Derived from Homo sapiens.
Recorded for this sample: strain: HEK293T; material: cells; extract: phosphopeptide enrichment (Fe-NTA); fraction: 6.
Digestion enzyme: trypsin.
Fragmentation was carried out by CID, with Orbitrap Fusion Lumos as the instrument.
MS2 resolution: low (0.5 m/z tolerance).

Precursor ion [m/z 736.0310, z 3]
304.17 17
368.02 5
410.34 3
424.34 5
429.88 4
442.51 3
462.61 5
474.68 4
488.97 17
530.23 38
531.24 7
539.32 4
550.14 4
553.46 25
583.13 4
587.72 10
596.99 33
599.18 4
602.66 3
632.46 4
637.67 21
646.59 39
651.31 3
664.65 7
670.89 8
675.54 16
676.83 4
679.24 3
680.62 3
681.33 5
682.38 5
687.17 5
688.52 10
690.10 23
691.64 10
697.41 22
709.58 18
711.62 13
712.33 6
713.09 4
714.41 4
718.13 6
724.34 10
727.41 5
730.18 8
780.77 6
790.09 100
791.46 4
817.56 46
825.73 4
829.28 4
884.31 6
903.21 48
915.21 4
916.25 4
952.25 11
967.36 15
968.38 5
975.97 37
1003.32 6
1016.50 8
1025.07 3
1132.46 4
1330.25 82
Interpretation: [TMT6plex]-K[TMT6plex]FLEESVSMS[Phospho]PEER
Confidence: 99%
Other candidates: n/a
Modifications: a TMT 6/10/11-plex tag on the N-terminus, a TMT 6/10/11-plex tag on K1 and phosphorylation on S10; Elemental formula: C87[13C]8H155N20[15N]2O33PS; Matched intensity: 52%; Source protein: Ubiquitin carboxyl-terminal hydrolase isozyme L3 (UCHL3, P15374); Position in protein: 121-134; Precursor neutral mass: 2205.071 Da
Matched peaks:
304.17 17 y2
368.02 5 unassigned
410.34 3 unassigned
424.34 5 b3++
429.88 4 unassigned
442.51 3 unassigned
462.61 5 unassigned
474.68 4 unassigned
488.97 17 b4++
530.23 38 y4
531.24 7 y4 M+1
539.32 4 unassigned
550.14 4 unassigned
553.46 25 b5++
583.13 4 unassigned
587.72 10 b1
596.99 33 b6++
599.18 4 unassigned
602.66 3 unassigned
632.46 4 unassigned
637.67 21 b7-H2O++
646.59 39 b7++
651.31 3 unassigned
664.65 7 unassigned
670.89 8 unassigned
675.54 16 unassigned
676.83 4 unassigned
679.24 3 y5-H2O
680.62 3 y11++
681.33 5 unassigned
682.38 5 unassigned
687.17 5 unassigned
688.52 10 unassigned
690.10 23 b8++
691.64 10 unassigned
697.41 22 y5
709.58 18 unassigned
711.62 13 unassigned
712.33 6 unassigned
713.09 4 unassigned
714.41 4 unassigned
718.13 6 unassigned
724.34 10 unassigned
727.41 5 unassigned
730.18 8 unassigned
780.77 6 unassigned
790.09 100 b10-H3PO4++
791.46 4 unassigned
817.56 46 unassigned
825.73 4 unassigned
829.28 4 unassigned
884.31 6 unassigned
903.21 48 b12-H3PO4++
915.21 4 unassigned
916.25 4 unassigned
952.25 11 b12++
967.36 15 b13-H3PO4++
968.38 5 unassigned
975.97 37 unassigned
1003.32 6 unassigned
1016.50 8 b13++
1025.07 3 unassigned
1132.46 4 unassigned
1330.25 82 unassigned